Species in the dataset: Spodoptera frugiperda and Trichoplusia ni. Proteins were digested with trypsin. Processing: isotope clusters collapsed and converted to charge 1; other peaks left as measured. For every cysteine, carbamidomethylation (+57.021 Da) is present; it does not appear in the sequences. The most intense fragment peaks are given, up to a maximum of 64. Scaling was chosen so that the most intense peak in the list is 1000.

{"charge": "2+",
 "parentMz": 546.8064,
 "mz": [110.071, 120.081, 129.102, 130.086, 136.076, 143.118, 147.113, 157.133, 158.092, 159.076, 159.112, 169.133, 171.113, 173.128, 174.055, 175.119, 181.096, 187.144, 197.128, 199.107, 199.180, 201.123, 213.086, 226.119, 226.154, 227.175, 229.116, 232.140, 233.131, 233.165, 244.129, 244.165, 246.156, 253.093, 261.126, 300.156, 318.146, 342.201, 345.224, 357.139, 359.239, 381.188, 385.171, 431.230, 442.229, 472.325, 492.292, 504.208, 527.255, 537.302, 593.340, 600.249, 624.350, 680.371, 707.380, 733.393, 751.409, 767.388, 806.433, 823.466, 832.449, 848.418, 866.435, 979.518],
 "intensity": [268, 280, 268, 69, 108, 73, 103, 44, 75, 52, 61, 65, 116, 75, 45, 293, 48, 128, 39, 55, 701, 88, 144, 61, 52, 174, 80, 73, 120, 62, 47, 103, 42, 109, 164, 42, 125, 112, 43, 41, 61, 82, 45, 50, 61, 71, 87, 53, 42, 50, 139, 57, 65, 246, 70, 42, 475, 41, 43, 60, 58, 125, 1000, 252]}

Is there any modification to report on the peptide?
Nope.

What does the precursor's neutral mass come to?
Neutral mass = 2 × (m/z − 1.00728) = 1091.598 Da.

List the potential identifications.
ILDASTFIGR (99%)

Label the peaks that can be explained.
120.081 [imm(F)] | 143.118 [internal IG-CO] | 158.092 [y1-NH3] | 159.076 [internal AS] | 171.113 [internal IG] | 175.119 [y1] | 199.180 [a2] | 201.123 [internal LD-CO] | 227.175 [b2] | 229.116 [internal LD] | 232.140 [y2] | 300.156 [internal LDA] | 342.201 [b3] | 345.224 [y3] | 492.292 [y4] | 593.340 [y5] | 680.371 [y6] | 733.393 [y7-H2O] | 751.409 [y7] | 848.418 [y8-H2O] | 866.435 [y8] | 979.518 [y9]

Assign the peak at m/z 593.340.
The signal at m/z 593.340 is annotated y5: the last 5 residues (TFIGR), charge 1+.

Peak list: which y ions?
y1, y2, y3, y4, y5, y6, y7, y8 and y9.